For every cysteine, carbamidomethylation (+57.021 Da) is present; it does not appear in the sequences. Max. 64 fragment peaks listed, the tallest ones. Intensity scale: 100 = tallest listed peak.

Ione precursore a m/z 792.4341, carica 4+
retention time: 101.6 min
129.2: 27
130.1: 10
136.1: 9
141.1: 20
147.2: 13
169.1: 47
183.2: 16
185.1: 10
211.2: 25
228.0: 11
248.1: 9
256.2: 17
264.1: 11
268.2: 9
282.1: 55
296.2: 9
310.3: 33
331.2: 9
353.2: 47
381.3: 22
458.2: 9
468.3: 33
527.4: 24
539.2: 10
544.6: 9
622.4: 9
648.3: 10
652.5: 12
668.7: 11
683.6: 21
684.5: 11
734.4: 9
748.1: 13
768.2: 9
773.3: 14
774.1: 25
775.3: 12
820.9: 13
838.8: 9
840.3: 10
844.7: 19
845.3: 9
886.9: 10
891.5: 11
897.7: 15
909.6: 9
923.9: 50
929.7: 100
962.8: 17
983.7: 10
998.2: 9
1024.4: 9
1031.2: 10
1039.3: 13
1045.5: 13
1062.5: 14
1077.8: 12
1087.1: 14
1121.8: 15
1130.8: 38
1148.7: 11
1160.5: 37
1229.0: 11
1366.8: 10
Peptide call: APLVPGTPDPVKDADEVVAFAKEHGVPVAIK - very high
Modifications: none; Monoisotopic mass: 3165.7074 Da; Source protein: Biotin-dependent acyl-coenzyme A carboxylase alpha3 subunit (accA3, I7G6G9); Observed mass: 3165.707 Da; Order not fixed by the main ion series: A1-P2, P5-T7, P8-D9, P10-K12, D13-V18, A19-F20, K22-V26, P27-V28, A29-I30
Peak annotations: 129.2: y1-H2O; 141.1: a2; 147.2: y1; 169.1: b2; 264.1: b3-H2O or y5++; 282.1: b3; 331.2: y3; 381.3: b4; 527.4: y5; 774.1: y22+++ or y15-H2O++; 844.7: y24+++; 929.7: y27+++; 962.8: y28+++; 998.2: y19++; 1045.5: b21++; 1077.8: y10; 1148.7: y11; 1160.5: y22++; 1366.8: y13

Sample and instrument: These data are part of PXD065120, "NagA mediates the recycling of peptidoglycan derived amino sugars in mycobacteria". Sample source (organism): Mycolicibacterium smegmatis. Experimental condition: material: whole cells; medium: Middlebrook 7H9; time: mid-exponential phase (OD600 0.8); genotype: wild type. The peptides result from digestion with trypsin. The instrument in this experiment was Orbitrap Fusion. The fragment scans are low resolution (about ±0.5 m/z).